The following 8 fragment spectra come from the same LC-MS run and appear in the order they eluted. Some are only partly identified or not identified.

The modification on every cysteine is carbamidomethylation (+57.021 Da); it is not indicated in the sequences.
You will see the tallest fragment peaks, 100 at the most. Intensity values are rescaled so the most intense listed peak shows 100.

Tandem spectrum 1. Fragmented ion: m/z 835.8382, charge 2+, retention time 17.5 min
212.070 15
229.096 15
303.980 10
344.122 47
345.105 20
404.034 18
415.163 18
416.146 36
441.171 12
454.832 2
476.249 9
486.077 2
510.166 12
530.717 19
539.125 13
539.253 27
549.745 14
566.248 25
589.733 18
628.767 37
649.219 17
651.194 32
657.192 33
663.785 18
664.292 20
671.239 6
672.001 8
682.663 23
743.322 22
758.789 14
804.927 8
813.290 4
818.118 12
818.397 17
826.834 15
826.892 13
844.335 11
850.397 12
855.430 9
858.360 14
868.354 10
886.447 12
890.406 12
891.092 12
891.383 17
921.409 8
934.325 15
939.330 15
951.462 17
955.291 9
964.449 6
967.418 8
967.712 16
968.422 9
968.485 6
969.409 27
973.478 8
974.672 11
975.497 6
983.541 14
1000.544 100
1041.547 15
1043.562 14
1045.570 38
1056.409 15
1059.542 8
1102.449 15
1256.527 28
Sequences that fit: {"NNDAPGN[Deamidated]EN[Deamidated]GFSGGYR": 0.50}
Peak labels:
b3: 344.122
y12(2+): 628.767
y12: 1256.527
y5: 539.253
y9-H2O: 969.409
y13(2+): 664.292
b4: 415.163
y10: 1102.449
b2: 229.096
b2-NH3: 212.070
prec-H2O(2+): 826.834
y8: 858.360
b8: 813.290

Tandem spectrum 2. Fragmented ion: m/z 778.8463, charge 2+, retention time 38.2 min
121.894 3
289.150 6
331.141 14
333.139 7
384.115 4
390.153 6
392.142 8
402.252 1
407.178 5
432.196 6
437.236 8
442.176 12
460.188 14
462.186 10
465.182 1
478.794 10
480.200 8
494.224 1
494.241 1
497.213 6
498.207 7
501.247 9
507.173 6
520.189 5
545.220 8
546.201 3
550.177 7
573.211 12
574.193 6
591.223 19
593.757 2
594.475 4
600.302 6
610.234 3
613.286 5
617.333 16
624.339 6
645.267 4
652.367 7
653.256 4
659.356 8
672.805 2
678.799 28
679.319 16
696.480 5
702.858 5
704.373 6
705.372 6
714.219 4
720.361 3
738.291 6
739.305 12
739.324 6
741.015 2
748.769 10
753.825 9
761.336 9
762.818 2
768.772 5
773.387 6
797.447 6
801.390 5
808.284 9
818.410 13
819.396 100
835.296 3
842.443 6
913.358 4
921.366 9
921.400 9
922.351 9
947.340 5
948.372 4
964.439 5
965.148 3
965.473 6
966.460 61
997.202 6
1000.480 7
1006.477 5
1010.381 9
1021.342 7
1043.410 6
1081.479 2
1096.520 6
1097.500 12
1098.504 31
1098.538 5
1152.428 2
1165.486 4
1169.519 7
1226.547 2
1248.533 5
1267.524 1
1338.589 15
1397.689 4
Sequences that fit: {"EAMQMFN[Deamidated]SSQIGGR": 0.95}
Peak labels:
y8: 819.396
y9: 966.460
y12(2+): 678.799
b5: 591.223
y6: 617.333
y12-H2O: 1338.589
int AMQ: 331.141
b4: 460.188
b5-H2O: 573.211
b4-H2O: 442.176
y10: 1097.500
b8-H2O: 922.351
b5-NH3: 574.193
y6-NH3: 600.302
b6: 738.291
y7: 704.373
y11(2+): 613.286
y8-H2O: 801.390
b7-H2O: 835.296
y4: 402.252

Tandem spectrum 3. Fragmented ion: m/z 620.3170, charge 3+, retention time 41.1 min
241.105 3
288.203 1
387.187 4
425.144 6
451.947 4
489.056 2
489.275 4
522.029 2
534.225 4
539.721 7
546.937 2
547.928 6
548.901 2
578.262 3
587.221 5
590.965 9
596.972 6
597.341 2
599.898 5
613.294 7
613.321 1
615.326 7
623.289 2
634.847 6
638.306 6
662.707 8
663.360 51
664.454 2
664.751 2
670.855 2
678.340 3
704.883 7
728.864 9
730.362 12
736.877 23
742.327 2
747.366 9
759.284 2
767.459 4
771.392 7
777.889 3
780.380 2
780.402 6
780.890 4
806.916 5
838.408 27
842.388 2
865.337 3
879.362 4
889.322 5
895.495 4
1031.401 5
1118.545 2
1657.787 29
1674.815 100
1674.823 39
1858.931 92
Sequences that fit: {"ALN[Deamidated]SM[Oxidation]GQDLERPLELR": 0.85}
Peak labels:
y14: 1674.815
prec: 1858.931
y11(2+): 663.360
y14-NH3: 1657.787
y12(2+): 736.877
y13-H2O(2+): 771.392
y12-CH4SO(2+): 704.883
y10(2+): 634.847
y13(2+): 780.402
b4: 387.187
y7-NH3: 895.495
b5: 534.225
y2: 288.203

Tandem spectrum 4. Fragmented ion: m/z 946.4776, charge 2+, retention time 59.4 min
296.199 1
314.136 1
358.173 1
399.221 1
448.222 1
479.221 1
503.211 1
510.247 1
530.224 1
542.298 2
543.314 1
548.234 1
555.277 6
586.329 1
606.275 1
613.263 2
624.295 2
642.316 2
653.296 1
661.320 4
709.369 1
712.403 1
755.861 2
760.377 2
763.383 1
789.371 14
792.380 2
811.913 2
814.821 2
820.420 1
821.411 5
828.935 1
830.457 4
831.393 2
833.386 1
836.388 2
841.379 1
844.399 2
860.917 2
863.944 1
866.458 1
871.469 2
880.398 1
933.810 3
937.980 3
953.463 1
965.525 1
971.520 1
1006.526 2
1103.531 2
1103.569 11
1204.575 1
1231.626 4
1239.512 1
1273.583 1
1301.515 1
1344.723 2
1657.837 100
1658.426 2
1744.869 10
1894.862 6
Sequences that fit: {"FSPN[Deamidated]TLQPTIVSASWDK": 0.95}
Peak labels:
y15: 1657.837
b7: 789.371
y10: 1103.569
y16: 1744.869
int PN[Deamidated]TLQ: 555.277
y11: 1231.626
b6: 661.320
prec-NH3(2+): 937.980
y12: 1344.723
y7: 792.380
y9: 1006.526
y15-H2O(2+): 820.420
b5-H2O: 530.224
y3: 448.222
y16-H2O(2+): 863.944
int PN[Deamidated]T: 314.136
b5: 548.234

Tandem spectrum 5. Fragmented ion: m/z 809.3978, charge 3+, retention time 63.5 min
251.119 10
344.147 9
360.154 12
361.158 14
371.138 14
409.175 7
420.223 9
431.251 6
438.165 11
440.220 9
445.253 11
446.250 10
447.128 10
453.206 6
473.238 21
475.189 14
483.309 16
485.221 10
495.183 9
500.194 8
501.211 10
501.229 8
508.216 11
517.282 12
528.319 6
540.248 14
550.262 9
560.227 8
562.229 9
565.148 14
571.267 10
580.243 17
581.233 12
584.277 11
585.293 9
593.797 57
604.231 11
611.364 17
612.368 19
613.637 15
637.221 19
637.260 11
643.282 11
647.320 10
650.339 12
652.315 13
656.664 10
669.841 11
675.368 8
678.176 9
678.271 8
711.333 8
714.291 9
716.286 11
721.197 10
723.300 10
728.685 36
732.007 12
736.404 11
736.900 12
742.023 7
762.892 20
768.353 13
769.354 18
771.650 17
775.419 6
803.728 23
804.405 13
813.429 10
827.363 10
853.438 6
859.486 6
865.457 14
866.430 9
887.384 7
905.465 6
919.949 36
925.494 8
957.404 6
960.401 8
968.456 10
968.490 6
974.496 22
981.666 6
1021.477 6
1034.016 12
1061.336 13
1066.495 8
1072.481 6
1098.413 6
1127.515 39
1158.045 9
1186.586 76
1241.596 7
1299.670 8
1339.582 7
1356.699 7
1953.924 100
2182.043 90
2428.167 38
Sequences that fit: {"LMDIDSEH[Oxidation]LGIPDAEYHSIVR": 0.70}
Peak labels:
y17: 1953.924
y19: 2182.043
y10: 1186.586
y10(2+): 593.797
b10: 1127.515
y16(2+): 919.949
prec-NH3(3+): 803.728
y8: 974.496
b4: 473.238
y5: 611.364
int MDID: 475.189
y11(2+): 650.339
b3: 360.154
y18(2+): 1034.016
y12-H2O(2+): 669.841
int AEYH: 501.211
y17-H2O(2+): 968.456
int DID: 344.147
y10-NH3(2+): 585.293
y11: 1299.670
y12: 1356.699
int EH[Oxidation]LG: 453.206
b8: 957.404

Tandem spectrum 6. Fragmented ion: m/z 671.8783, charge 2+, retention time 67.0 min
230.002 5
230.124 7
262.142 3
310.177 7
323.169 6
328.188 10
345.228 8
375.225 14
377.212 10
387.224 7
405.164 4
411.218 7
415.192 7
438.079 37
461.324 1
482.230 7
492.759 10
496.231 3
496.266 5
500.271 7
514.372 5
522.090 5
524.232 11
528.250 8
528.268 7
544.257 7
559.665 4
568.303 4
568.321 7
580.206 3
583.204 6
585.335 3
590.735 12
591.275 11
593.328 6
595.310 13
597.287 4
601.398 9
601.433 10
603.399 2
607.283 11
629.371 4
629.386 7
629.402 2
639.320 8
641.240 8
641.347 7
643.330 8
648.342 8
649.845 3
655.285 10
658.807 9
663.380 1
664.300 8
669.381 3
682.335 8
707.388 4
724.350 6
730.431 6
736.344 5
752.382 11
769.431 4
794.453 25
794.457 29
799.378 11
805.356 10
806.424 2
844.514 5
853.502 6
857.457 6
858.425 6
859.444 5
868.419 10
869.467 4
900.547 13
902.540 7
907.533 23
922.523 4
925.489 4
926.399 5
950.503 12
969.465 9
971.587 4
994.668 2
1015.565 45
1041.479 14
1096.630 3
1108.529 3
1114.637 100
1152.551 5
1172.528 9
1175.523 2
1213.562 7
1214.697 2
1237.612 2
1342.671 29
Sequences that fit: {"EVVN[Deamidated]GLELILDK": 0.99}
Peak labels:
y10: 1114.637
y9: 1015.565
y3: 375.225
b6-H2O: 595.310
y8: 900.547
b9-H2O: 950.503
b3: 328.188
y5: 601.398
b3-H2O: 310.177
b5-H2O: 482.230
y6: 730.431
b7-H2O: 724.350
y10-H2O: 1096.630
y2: 262.142

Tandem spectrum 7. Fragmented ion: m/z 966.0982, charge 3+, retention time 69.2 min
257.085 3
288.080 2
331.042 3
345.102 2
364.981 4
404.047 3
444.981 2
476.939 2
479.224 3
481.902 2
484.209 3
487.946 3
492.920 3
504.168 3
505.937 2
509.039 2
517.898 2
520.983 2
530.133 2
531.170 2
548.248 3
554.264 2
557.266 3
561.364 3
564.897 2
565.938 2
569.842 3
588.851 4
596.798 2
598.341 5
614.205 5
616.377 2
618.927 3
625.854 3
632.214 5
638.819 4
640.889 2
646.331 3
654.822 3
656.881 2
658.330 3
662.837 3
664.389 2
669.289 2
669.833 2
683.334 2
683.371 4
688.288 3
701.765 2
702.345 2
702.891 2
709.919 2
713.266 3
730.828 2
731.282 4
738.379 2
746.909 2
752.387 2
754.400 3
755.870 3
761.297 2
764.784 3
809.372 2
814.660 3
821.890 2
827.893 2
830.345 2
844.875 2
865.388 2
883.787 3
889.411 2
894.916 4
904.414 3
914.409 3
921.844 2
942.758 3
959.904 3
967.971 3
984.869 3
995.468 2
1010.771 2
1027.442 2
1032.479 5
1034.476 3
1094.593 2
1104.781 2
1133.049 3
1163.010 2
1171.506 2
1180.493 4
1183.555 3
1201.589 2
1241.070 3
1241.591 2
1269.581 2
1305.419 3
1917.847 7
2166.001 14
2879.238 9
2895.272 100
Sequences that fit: {"ADDGGDTVTFMFESPTQ[Deamidated]DKIADFEMK": 0.75}
Peak labels:
y18: 2166.001
y16: 1917.847
b7: 632.214
b7-H2O: 614.205
b8: 731.282
b8-H2O: 713.266
y20(2+): 1183.555
y21(2+): 1241.070
y19(2+): 1133.049
y13(2+): 755.870
y11-H2O(2+): 654.822
b6: 531.170
y4: 554.264
y22(2+): 1269.581
y5: 669.289
b22-H2O(2+): 1163.010

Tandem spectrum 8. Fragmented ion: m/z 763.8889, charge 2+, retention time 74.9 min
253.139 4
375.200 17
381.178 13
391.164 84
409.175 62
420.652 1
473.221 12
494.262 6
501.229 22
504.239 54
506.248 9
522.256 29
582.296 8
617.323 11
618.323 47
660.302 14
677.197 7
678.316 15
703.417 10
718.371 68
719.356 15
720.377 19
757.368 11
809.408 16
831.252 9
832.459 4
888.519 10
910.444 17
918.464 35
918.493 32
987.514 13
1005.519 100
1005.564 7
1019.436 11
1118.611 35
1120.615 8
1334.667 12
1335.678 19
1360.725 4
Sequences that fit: {"IGSEISSLTLEEAR with a sodium ion in place of a proton (+21.982 Da); the site is not settled": 0.90}
Peak labels:
y9: 1005.519
b4-H2O: 391.164
y6: 718.371
b4: 409.175
y4: 504.239
y10: 1118.611
y8: 918.493
b5: 522.256
b13-H2O iso1: 1335.678
y3: 375.200
b9: 910.444
b8: 809.408
b7-H2O: 678.316
a4: 381.178
y9-H2O: 987.514
b13-H2O: 1334.667
y5: 617.323
y9-H2O(2+): 494.262

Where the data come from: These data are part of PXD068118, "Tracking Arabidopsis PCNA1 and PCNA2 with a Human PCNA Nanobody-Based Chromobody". The sample material stems from Arabidopsis thaliana. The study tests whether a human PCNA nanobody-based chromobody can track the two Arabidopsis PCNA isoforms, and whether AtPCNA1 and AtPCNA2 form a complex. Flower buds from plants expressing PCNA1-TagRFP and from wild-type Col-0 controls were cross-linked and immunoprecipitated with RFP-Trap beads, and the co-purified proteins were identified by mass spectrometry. Recorded for this sample: material: flower buds; genotype: pPCNA1-PCNA1-TagRFP expressing; treatment: pull-down with RFP-Trap; extract: formaldehyde cross-linked RFP-Trap immunoprecipitate. The digest was prepared with trypsin. The instrument was timsTOF Pro 2.